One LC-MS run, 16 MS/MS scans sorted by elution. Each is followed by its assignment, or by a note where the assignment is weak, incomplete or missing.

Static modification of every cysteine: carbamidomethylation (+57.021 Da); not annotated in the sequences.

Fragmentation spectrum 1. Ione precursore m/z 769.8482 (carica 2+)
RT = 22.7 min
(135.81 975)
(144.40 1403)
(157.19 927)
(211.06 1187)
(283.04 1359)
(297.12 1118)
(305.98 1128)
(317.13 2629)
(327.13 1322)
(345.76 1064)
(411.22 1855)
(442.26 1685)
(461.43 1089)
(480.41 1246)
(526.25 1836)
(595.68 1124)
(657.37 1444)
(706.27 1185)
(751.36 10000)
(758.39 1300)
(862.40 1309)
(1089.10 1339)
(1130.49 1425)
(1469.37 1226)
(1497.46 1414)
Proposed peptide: MGQQSQQPQDYTK, probable, 90%
Annotated peaks:
317.13,b3
411.22,y3
526.25,y4
751.36,y6
862.40,y7-NH3

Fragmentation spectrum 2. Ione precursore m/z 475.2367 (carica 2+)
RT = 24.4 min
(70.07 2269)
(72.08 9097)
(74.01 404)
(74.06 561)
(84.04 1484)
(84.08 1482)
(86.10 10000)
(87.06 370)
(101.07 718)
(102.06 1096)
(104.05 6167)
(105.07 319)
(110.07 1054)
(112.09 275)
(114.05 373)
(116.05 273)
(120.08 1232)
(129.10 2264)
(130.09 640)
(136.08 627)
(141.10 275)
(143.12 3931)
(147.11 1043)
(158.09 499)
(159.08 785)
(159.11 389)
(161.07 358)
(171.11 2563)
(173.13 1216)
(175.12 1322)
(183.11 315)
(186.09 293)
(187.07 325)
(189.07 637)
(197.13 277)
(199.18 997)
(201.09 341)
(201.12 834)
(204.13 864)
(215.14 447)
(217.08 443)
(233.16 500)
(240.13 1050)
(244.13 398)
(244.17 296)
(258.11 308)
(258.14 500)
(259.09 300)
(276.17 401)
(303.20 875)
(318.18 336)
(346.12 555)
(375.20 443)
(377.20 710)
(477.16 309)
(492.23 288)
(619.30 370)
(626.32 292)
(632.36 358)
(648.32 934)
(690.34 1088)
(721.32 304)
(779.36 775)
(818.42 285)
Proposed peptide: VAMSEEVGK, confident, 98%
Annotated peaks:
72.08,immonium V
84.04,immonium E-H2O
84.08,immonium K-NH3
102.06,immonium E
104.05,immonium M
129.10,y1-H2O
130.09,y1-NH3
143.12,a2
147.11,y1
171.11,b2
204.13,y2
303.20,y3
346.12,int(SEE)
477.16,int(MSEE)
648.32,y6
779.36,y7

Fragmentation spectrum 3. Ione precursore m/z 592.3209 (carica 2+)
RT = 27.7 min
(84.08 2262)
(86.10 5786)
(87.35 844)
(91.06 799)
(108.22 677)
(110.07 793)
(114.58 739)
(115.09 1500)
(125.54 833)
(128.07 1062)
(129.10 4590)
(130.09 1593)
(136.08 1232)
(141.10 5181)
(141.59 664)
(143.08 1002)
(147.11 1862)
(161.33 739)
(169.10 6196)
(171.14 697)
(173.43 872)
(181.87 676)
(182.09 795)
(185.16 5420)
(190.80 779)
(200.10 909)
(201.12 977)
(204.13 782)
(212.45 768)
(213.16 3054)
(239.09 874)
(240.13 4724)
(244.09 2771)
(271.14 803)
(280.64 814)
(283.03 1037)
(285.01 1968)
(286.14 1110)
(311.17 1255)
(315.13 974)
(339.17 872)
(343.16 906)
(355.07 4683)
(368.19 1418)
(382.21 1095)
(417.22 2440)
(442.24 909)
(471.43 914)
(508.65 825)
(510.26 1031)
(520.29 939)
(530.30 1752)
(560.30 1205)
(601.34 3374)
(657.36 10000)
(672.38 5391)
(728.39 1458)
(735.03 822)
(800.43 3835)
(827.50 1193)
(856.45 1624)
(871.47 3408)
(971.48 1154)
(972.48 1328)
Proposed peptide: VLDGAAPPATSGK, confident, 99%
Annotated peaks:
84.08,immonium K-NH3
86.10,immonium L/I
129.10,y1-H2O
130.09,y1-NH3
147.11,y1
185.16,a2
200.10,int(GAA)
204.13,y2
213.16,b2
240.13,int(AAP)
244.09,int(DGA)
286.14,int(LDG)
315.13,int(DGAA)
560.30,y6
657.36,y7
728.39,y8
856.45,y10
971.48,y11
972.48,y11+i

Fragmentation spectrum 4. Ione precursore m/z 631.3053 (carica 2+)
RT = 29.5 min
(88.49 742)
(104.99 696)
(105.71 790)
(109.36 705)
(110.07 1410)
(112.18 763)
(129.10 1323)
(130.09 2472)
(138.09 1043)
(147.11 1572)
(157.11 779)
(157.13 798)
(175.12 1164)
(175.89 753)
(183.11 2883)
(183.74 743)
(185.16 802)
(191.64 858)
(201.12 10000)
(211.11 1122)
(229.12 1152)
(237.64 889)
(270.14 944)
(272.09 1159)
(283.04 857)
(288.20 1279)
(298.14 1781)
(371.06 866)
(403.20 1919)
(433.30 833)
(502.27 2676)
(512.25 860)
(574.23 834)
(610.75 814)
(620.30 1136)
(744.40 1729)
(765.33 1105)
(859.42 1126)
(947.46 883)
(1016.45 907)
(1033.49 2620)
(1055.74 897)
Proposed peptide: EVSSDIEVNNR, confident, 99%
Annotated peaks:
157.11,y1-H2O
175.12,y1
201.12,a2
211.11,b2-H2O
229.12,b2
298.14,b3-H2O
403.20,y3
502.27,y4
744.40,y6
1033.49,y9

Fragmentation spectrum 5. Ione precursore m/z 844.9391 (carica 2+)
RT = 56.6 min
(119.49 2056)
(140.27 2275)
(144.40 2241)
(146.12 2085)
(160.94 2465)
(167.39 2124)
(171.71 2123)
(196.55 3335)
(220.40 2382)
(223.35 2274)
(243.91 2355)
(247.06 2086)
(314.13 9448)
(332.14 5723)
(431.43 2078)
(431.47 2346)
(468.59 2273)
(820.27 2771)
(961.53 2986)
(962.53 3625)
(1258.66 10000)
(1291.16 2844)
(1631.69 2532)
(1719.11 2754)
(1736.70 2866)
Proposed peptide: TTEVPAELTSNAQTVK, possible, 60%; or something unlisted, possible, 40%
Annotated peaks:
314.13,b3-H2O
332.14,b3
961.53,y9
962.53,y9+i
1258.66,y12

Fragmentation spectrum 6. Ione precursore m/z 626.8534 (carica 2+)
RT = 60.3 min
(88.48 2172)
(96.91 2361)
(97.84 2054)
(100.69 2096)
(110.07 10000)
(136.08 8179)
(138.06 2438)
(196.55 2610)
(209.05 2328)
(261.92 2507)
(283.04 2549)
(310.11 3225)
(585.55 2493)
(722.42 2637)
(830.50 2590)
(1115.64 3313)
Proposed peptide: HGDLLILNTTR, probable, 90%
Annotated peaks:
110.07,immonium H
310.11,b3
830.50,y7
1115.64,y10

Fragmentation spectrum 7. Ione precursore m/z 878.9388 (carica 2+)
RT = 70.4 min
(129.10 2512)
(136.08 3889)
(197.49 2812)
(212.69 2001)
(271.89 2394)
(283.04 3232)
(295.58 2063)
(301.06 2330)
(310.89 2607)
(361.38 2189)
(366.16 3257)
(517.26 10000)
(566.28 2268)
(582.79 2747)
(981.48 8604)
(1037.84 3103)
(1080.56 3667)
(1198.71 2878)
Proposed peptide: QLSNSFVPMHVPSDAK, possible, 60%; or something unlisted, possible, 40%
Annotated peaks:
129.10,y1-H2O
366.16,int(PMH)
517.26,y5
981.48,y9
1080.56,y10

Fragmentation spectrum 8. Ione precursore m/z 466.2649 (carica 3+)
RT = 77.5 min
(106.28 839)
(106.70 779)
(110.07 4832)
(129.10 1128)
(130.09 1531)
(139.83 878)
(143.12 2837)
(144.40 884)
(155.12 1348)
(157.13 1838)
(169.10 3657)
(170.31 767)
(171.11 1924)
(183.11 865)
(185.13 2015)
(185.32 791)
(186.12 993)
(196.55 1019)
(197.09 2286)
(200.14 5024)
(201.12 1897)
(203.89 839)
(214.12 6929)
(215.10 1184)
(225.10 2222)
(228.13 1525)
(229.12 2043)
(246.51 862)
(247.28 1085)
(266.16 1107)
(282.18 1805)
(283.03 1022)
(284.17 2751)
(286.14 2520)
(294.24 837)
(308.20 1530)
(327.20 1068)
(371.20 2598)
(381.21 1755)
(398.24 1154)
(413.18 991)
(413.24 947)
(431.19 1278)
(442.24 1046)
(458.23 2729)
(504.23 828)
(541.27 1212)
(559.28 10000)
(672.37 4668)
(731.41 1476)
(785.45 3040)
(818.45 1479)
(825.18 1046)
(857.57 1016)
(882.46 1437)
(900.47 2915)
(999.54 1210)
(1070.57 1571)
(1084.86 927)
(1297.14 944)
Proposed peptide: VNIAVDLITSSHK, confident, 99%
Annotated peaks:
110.07,immonium H
129.10,y1-H2O
130.09,y1-NH3
143.12,int(AV-CO)
157.13,int(IA-CO)
171.11,int(AV)
185.13,int(IA)
186.12,a2
197.09,b2-NH3
200.14,int(NI-CO)
201.12,int(DL-CO)
214.12,b2
215.10,int(VD)
225.10,int(SH)
228.13,int(NI)
229.12,int(DL)
266.16,y2-H2O
284.17,y2
286.14,int(AVD)
327.20,b3
371.20,y3
381.21,b4-NH3
398.24,b4
413.18,int(TSSH)
458.23,y4
541.27,y5-H2O
559.28,y5
672.37,y6
785.45,y7
882.46,y8-H2O
900.47,y8
999.54,y9

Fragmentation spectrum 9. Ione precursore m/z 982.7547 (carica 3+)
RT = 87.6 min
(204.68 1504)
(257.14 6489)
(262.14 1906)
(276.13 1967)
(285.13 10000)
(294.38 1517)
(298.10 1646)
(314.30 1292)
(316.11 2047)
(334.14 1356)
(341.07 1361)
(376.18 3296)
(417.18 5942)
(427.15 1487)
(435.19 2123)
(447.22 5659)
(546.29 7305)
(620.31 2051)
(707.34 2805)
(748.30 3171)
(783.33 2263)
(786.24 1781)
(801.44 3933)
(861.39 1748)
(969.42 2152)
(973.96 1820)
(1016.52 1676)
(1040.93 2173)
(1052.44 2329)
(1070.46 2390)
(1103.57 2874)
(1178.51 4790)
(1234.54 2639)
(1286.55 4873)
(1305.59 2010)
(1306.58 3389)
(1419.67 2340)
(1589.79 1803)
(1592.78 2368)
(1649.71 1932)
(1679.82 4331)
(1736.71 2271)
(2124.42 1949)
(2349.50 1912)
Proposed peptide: EEGFQPGGASLHSMMTPHGPDAECFEK, probable, 90%
Annotated peaks:
298.10,b3-H2O
316.11,b3
783.33,y6
1052.44,y9
1178.51,y22²⁺
1286.55,y11
1649.71,y14
1736.71,y15
Probable co-eluting peptide: HFSGFGDISTNAAIVANDK, 2+, precursor 982.48. Ions: y2 262.14, b2 285.13, y3 376.18, y4 447.22, y5 546.29, b7 748.30, y8 801.44, b8 861.39, y11 1103.57, b13 1305.59, y16 1592.78, y17 1679.82

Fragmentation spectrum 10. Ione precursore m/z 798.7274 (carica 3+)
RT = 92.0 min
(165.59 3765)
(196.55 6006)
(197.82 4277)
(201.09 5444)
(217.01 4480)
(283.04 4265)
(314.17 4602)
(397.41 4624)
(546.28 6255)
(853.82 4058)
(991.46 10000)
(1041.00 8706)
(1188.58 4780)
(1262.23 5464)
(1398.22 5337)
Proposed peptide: EAIVTQADNFVDRPYNAVTDR, probable, 90%
Annotated peaks:
201.09,b2
314.17,b3
546.28,y9²⁺
991.46,y17²⁺
1041.00,y18²⁺
1188.58,b11

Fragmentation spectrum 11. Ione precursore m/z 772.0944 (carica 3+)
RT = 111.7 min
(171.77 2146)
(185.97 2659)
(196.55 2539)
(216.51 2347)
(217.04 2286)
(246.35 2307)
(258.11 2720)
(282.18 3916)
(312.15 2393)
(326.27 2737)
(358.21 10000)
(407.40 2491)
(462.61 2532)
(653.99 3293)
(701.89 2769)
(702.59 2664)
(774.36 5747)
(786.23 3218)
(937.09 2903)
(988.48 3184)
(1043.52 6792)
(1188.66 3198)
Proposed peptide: LSVLSPHPIAPTLTLDSVDPNK, possible, 60%; or something unlisted, possible, 40%
Annotated peaks:
282.18,b3-H2O
312.15,int(VDP)
358.21,y3
774.36,y7
988.48,y9

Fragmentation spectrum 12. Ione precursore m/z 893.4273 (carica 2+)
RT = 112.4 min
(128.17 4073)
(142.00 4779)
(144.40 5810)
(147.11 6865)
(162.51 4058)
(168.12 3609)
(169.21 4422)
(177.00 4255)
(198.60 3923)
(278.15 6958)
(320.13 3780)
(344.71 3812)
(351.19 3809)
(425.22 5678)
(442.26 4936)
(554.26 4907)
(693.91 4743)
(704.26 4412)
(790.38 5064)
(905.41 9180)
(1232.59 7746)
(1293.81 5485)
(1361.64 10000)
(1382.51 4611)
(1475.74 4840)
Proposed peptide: VRGQAYDDLVDEFMK, probable, 90%
Annotated peaks:
147.11,y1
278.15,y2
425.22,y3
554.26,y4
790.38,b7
905.41,b8
1232.59,b11
1361.64,b12

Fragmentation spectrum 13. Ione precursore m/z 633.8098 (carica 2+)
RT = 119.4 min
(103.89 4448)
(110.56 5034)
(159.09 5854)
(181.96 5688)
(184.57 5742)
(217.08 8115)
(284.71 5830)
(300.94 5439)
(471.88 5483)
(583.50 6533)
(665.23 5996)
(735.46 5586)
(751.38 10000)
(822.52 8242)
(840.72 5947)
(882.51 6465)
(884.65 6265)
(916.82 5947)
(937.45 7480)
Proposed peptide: TDIWSEFVNR, probable, 90%
Annotated peaks:
159.09,immonium W
217.08,b2
751.38,y6
937.45,y7

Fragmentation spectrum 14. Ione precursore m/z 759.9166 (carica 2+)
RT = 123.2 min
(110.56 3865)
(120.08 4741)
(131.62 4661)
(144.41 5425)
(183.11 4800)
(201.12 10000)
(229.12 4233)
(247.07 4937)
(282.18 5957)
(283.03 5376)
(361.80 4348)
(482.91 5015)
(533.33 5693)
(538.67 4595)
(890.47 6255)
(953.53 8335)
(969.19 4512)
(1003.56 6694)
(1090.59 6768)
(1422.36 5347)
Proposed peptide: ISVESIEEVSSVLK, probable, 90%
Annotated peaks:
183.11,b2-H2O
201.12,b2
229.12,int(VE)
282.18,b3-H2O
533.33,y5
890.47,y8
1003.56,y9
1090.59,y10

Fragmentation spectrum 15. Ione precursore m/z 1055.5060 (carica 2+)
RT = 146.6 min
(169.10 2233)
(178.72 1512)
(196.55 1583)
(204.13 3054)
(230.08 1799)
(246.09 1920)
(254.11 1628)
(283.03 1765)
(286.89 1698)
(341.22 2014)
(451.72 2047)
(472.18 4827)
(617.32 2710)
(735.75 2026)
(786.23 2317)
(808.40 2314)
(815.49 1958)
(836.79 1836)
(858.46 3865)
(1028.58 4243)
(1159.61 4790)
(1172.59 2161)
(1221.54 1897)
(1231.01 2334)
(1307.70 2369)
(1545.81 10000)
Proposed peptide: GFDNMPAAFMGLLQGENIGK, probable, 90%
Annotated peaks:
169.10,int(PA)
204.13,y2
230.08,int(DN)
246.09,int(NM)
617.32,y6
858.46,y8
1028.58,y10
1159.61,y11
1545.81,y15

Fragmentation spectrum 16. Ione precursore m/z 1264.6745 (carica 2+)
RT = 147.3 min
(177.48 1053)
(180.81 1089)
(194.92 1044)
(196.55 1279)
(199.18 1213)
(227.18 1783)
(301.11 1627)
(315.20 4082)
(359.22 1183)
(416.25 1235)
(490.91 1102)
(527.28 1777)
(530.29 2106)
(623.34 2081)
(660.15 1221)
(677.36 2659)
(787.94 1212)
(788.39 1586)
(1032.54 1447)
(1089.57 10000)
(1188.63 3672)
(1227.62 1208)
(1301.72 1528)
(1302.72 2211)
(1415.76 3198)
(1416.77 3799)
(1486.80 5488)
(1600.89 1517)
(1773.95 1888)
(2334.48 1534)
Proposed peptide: LLANDLDSSLANLVGNLQFGGTPAK, confident, 99%
Annotated peaks:
199.18,a2
227.18,b2
301.11,int(AND)
315.20,y3
416.25,y4
527.28,b5
530.29,y6
623.34,b6-NH3
677.36,y7
788.39,y8-NH3
1032.54,y10
1089.57,y11
1188.63,y12
1227.62,b12
1301.72,y13
1302.72,y13+i
1415.76,y14
1416.77,y14+i
1486.80,y15
1773.95,y18

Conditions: Sample organism: Sparus aurata. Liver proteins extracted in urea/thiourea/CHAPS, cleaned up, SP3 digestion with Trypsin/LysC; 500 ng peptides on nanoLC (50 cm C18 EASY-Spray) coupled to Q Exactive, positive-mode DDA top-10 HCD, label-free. The enzyme used for digestion was trypsin. MS instrument: Q Exactive.